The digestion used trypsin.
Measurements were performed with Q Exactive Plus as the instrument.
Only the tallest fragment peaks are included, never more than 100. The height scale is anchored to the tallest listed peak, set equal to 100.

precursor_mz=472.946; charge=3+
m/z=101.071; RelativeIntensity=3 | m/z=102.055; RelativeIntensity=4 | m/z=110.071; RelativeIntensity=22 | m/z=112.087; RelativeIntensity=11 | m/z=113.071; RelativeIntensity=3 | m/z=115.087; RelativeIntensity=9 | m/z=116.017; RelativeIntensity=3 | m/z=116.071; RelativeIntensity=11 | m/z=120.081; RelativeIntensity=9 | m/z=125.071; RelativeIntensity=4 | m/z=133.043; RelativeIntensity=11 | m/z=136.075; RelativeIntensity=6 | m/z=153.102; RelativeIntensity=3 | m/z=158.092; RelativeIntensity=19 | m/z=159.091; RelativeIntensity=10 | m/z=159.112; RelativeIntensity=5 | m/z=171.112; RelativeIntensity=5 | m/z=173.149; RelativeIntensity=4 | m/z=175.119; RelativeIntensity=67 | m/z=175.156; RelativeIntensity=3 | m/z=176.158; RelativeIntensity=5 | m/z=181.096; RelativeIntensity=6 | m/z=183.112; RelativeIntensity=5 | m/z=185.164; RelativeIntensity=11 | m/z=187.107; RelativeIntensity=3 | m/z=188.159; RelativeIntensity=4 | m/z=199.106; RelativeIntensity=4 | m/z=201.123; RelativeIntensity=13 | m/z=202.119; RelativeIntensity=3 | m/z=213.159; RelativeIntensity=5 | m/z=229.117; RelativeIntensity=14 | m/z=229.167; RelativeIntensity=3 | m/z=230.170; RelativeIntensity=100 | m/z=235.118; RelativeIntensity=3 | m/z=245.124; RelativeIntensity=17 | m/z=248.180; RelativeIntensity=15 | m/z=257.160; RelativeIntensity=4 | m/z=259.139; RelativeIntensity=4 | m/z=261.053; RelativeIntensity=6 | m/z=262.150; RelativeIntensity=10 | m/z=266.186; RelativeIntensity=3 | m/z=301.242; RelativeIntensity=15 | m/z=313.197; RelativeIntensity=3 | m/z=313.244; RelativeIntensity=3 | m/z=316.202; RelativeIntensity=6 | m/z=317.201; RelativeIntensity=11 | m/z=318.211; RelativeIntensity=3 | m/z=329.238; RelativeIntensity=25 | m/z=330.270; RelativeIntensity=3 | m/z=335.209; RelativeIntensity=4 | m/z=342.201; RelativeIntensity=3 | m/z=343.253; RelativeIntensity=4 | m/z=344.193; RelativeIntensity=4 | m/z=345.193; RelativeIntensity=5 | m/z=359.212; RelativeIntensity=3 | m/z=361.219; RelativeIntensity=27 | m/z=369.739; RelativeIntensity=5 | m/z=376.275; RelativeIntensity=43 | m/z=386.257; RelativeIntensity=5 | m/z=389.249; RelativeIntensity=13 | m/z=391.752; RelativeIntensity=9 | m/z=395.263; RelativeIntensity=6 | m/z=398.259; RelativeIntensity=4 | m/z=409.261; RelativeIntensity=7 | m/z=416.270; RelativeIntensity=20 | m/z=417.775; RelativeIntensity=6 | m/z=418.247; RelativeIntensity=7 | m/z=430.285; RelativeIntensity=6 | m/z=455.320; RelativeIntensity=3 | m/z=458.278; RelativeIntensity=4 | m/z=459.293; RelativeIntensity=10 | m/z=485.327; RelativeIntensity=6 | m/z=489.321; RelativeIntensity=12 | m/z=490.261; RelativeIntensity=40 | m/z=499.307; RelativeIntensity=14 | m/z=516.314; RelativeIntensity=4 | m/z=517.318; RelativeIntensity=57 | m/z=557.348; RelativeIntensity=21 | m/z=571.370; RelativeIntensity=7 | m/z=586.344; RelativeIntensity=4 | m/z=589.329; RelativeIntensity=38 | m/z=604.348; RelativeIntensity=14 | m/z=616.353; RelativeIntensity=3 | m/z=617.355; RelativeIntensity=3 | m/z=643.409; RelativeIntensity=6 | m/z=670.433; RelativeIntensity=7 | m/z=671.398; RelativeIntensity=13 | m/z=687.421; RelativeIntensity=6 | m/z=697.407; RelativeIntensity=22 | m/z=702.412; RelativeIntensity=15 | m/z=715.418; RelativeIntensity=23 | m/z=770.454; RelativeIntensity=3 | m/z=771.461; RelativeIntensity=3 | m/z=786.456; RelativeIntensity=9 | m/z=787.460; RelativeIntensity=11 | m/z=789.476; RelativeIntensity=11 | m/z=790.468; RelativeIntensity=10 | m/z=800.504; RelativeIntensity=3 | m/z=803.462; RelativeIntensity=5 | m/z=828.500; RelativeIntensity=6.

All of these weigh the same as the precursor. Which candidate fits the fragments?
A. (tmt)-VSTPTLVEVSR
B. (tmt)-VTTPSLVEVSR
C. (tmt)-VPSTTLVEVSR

(A)
How many b and y ions match? 12 for A, 10 for B and 10 for C.

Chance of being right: 99%
What each peak is: tag ion = 230.170, y1 = 175.119, b3 = 517.318, y4 = 490.261, y5 = 589.329, y3 = 361.219, b1 = 329.238, b5 = 715.418, b5-H2O = 697.407, b2 = 416.270, y1-NH3 = 158.092, y2-NH3 = 245.124, y6 = 702.412, a1 = 301.242, internal VE = 229.117, b3-H2O = 499.307, internal VE-CO = 201.123, a3 = 489.321, internal LV-CO = 185.164, Imm-R-NH3 = 112.087, y2 = 262.150, internal TP-H2O = 181.096, b6 = 828.500, a5 = 687.421, internal VS-CO = 159.112, y7 = 803.462, internal LV = 213.159, internal TP-CO = 171.112, internal TP = 199.106, b2-H2O = 398.259, y3-NH3 = 344.193, Imm-E = 102.055, internal LVE = 342.201, internal VS = 187.107, a6 = 800.504